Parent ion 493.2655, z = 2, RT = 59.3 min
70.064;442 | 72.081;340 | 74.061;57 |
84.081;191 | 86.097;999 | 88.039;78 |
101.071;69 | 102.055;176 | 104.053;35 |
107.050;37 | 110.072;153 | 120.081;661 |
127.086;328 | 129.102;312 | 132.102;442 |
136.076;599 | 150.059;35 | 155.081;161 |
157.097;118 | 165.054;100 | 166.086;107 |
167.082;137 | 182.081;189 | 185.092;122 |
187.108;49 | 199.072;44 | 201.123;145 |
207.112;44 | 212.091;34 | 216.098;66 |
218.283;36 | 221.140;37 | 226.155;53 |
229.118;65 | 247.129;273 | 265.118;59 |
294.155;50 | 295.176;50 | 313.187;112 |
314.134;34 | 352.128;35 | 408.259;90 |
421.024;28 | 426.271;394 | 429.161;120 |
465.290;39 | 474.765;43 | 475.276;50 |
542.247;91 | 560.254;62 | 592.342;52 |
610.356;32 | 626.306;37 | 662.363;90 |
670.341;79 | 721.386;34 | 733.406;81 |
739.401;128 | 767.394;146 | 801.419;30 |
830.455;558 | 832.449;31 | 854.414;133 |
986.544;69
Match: SPKLPSEDL (high)
Mods: none | Molecular formula: C43H72N10O16 | Mass error: +3.7 ppm | Cleavages seen: 6 of 8 | Source protein: Exostosin-like 3 (EXTL3, O43909) | Residues: 698-706 | Precursor neutral mass: 984.516 Da | Order taken from the database: S1-P2, P5-S6
Identified fragments:
70.064;442 (imm P) | 72.081;340 (?) | 74.061;57 (?) |
84.081;191 (imm K-NH3) | 86.097;999 (imm L/I) | 88.039;78 (imm D) |
101.071;69 (?) | 102.055;176 (imm E) | 104.053;35 (?) |
107.050;37 (?) | 110.072;153 (?) | 120.081;661 (?) |
127.086;328 (?) | 129.102;312 (?) | 132.102;442 (y1) |
136.076;599 (?) | 150.059;35 (?) | 155.081;161 (?) |
157.097;118 (a2) | 165.054;100 (?) | 166.086;107 (?) |
167.082;137 (b2-H2O) | 182.081;189 (?) | 185.092;122 (b2) |
187.108;49 (?) | 199.072;44 (?) | 201.123;145 (?) |
207.112;44 (?) | 212.091;34 (?) | 216.098;66 (?) |
218.283;36 (?) | 221.140;37 (?) | 226.155;53 (?) |
229.118;65 (y2-H2O) | 247.129;273 (y2) | 265.118;59 (?) |
294.155;50 (?) | 295.176;50 (b3-H2O) | 313.187;112 (b3) |
314.134;34 (internal PSE) | 352.128;35 (?) | 408.259;90 (b4-H2O) |
421.024;28 (?) | 426.271;394 (b4) | 429.161;120 (internal PSED) |
465.290;39 (?) | 474.765;43 (?) | 475.276;50 (?) |
542.247;91 (y5-H2O) | 560.254;62 (y5) | 592.342;52 (b6-H2O) |
610.356;32 (b6) | 626.306;37 (?) | 662.363;90 (?) |
670.341;79 (?) | 721.386;34 (b7-H2O) | 733.406;81 (?) |
739.401;128 (b7) | 767.394;146 (?) | 801.419;30 (?) |
830.455;558 (?) | 832.449;31 (?) | 854.414;133 (?) |
986.544;69 (?)

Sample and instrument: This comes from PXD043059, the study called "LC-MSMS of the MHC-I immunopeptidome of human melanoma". The specimen is from Homo sapiens. Sample details: extract: MHC class I immunoprecipitated peptides. Was there a digestion step? No, the peptides were measured without protease treatment. Spectra were acquired on orbitrap.